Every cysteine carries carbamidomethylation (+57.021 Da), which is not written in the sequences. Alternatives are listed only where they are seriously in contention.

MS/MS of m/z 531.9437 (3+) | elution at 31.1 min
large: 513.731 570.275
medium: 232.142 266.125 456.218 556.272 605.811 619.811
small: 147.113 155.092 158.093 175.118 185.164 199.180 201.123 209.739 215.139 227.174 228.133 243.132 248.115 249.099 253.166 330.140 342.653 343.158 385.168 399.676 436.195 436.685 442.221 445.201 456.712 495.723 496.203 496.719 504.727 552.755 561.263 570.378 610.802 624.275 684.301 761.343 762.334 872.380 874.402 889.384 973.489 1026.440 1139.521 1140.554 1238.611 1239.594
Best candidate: LEVILHNGACSPGAR [40%]; alternatively something unlisted [60%]
Measured neutral mass: 1592.809 Da
Annotation: {"158.093": "y1-NH3", "175.118": "y1", "199.180": "internal-IL-CO", "215.139": "a2", "227.174": "internal-IL", "243.132": "b2", "436.195": "y9-H2O++", "436.685": "y9-NH3++", "445.201": "y9++", "504.727": "y10-H2O++", "513.731": "y10++", "561.263": "y11-H2O++", "570.275": "y11++", "872.380": "y9-NH3", "889.384": "y9", "1026.440": "y10", "1139.521": "y11"}

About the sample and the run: Biological source: Homo sapiens. Sample conditions: material: whole ejaculate; clinical group: healthy normozoospermic fertile. Cleaved with trypsin. Measured on Q Exactive HF.